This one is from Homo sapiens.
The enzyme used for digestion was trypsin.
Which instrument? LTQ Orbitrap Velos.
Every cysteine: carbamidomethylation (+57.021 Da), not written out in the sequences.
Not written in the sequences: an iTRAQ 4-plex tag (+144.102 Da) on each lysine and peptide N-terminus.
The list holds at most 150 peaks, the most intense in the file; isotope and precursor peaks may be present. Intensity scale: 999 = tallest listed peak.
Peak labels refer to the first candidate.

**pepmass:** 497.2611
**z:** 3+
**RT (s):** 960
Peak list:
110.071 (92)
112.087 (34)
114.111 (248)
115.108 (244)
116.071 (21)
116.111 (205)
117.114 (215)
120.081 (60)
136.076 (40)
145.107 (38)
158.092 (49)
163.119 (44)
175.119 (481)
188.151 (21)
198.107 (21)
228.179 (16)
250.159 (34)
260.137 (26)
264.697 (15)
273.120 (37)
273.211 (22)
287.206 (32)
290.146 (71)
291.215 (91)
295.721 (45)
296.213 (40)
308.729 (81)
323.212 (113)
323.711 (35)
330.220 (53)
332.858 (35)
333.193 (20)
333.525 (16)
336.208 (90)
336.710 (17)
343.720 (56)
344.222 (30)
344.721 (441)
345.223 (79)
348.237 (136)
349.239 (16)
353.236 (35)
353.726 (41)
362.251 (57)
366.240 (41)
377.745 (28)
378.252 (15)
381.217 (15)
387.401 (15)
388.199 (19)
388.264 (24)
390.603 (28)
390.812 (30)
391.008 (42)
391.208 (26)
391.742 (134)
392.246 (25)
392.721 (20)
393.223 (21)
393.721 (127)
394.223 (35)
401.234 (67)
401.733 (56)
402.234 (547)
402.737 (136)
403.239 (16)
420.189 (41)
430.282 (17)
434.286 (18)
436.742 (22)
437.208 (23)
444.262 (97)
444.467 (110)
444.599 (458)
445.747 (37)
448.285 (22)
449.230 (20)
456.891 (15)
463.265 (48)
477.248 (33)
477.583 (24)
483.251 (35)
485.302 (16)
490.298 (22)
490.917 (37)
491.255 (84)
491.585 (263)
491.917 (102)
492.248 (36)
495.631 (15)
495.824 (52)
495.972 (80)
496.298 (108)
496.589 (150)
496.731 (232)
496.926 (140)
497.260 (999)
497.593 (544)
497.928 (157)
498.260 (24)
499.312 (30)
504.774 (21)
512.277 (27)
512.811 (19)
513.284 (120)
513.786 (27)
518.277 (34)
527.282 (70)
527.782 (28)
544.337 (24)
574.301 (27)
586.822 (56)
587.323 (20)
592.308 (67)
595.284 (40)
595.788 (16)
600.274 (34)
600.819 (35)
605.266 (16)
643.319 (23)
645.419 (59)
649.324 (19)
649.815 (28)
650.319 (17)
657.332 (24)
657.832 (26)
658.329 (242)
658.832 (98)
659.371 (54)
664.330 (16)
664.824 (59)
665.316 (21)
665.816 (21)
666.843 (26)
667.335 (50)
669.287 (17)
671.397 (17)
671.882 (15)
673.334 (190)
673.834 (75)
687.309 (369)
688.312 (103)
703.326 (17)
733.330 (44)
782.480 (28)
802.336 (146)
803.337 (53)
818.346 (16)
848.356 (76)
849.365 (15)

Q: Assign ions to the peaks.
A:
mz,ion
175.119,y1
290.146,y2
600.274,y4
687.309,y5
802.336,y6
595.284,y8 2+
287.206,b2 2+
344.721,b3 2+
402.234,b4 2+
445.747,b5 2+
527.282,b6 2+
600.819,b7 2+
658.329,b8 2+
158.092,y1-NH3
273.120,y2-NH3
420.189,y3-NH3
336.208,b3-NH3 2+
393.721,b4-NH3 2+
436.742,b5-H2O 2+
518.277,b6-H2O 2+
592.308,b7-NH3 2+
649.324,b8-H2O 2+
649.815,b8-NH3 2+
491.255,parent-H2O 3+
491.585,parent-NH3 3+
497.260,parent 3+
112.087,imm(R-NH3)
120.081,imm(F)
136.076,imm(Y)
114.111,tag reporter
115.108,tag reporter
116.111,tag reporter
117.114,tag reporter
336.710,b3-NH3 2+ 13C
345.223,b3 2+ 13C
394.223,b4-NH3 2+ 13C
402.737,b4 2+ 13C
403.239,b4 2+ 13C2
491.917,parent-NH3 3+ 13C
492.248,parent-NH3 3+ 13C2
497.593,parent 3+ 13C
497.928,parent 3+ 13C2
498.260,parent 3+ 13C3
527.782,b6 2+ 13C
595.788,y8 2+ 13C
650.319,b8-NH3 2+ 13C
658.832,b8 2+ 13C
688.312,y5 13C
803.337,y6 13C

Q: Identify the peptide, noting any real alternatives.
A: RKDDSYFDR - confident

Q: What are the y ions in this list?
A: y1, y2, y4, y5, y6 and y8.

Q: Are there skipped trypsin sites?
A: Missed sites: 2, after R1 and K2.

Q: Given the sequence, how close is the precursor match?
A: From the calculated m/z, 497.2594, an error of +3.3 ppm follows.